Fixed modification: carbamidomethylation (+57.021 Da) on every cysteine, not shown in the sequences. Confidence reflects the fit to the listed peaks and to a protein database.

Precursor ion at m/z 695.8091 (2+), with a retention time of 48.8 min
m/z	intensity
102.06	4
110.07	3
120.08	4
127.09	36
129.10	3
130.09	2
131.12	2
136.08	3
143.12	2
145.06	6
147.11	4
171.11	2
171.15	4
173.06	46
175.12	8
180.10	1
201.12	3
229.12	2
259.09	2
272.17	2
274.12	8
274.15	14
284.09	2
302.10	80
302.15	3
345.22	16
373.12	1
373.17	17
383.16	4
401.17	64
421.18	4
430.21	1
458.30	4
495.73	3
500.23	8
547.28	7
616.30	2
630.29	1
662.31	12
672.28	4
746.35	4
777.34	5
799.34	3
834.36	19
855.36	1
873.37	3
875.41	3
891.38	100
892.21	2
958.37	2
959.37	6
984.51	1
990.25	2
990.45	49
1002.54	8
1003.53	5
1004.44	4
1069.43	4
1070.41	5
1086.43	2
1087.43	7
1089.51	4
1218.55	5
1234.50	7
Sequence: [+43.0058]-EEVVGGDDSDGLR
Certainty: near certain, 99%
Chemical formula: C54H87N17O26; Matched intensity: 73%; Bonds covered: 10 of 12; Neutral mass: 1389.604 Da; Residues whose order the peaks leave open: S9-D10, G11-L12
Identified fragments:
102.06 → imm(E)
143.12 → internal GL-CO
145.06 → a1
171.11 → internal GL
173.06 → b1
175.12 → y1
201.12 → internal EV-CO
229.12 → internal EV
284.09 → b2-H2O
302.10 → b2
345.22 → y3
373.17 → a3
383.16 → b3-H2O
401.17 → b3
495.73 → y10++
500.23 → b4
547.28 → y5
662.31 → y6
777.34 → y7
834.36 → y8
873.37 → y9-H2O
891.38 → y9
990.45 → y10
1089.51 → y11
1218.55 → y12

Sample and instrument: Sample species: Homo sapiens. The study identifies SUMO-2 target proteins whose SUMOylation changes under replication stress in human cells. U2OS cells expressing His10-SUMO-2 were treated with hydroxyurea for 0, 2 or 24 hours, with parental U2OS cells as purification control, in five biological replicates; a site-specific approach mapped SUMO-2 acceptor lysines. enzyme=trypsin. Spectra were acquired by HCD fragmentation.